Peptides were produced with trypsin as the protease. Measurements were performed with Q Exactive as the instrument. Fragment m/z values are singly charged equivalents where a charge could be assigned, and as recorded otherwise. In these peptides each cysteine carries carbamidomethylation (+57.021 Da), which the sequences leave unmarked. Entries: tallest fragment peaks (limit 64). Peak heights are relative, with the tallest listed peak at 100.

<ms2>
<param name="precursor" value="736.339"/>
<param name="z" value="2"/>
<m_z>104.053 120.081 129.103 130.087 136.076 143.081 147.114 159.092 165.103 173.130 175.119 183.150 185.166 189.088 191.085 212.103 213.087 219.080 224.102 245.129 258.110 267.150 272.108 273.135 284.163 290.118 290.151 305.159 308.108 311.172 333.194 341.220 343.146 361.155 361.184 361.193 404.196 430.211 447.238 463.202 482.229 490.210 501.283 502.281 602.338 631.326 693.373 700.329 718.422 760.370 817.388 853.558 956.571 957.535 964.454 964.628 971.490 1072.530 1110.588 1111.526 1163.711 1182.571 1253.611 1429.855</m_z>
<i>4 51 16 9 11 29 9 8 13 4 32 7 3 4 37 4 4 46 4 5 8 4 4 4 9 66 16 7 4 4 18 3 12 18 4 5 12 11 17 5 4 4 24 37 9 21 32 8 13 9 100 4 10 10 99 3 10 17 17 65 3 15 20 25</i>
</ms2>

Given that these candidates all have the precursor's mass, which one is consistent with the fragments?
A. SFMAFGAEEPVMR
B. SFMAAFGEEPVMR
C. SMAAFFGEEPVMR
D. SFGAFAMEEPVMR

C fits best. Compare the matched b and y ions: 4 for A, 6 for B, 12 for C and 4 for D.

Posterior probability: 99%
Fragment ions: 175.119 y1 | 502.281 y4 | 631.326 y5 | 760.370 y6 | 817.388 y7 | 964.454 y8 | 1111.526 y9 | 1182.571 y10 | 1253.611 y11 | 219.080 b2 | 290.118 b3 | 361.155 b4 | 272.108 b3-H2O | 343.146 b4-H2O | 490.210 b5-H2O | 191.085 a2 | 143.081 AA internal | 290.151 AAF internal | 104.053 M immonium | 120.081 F immonium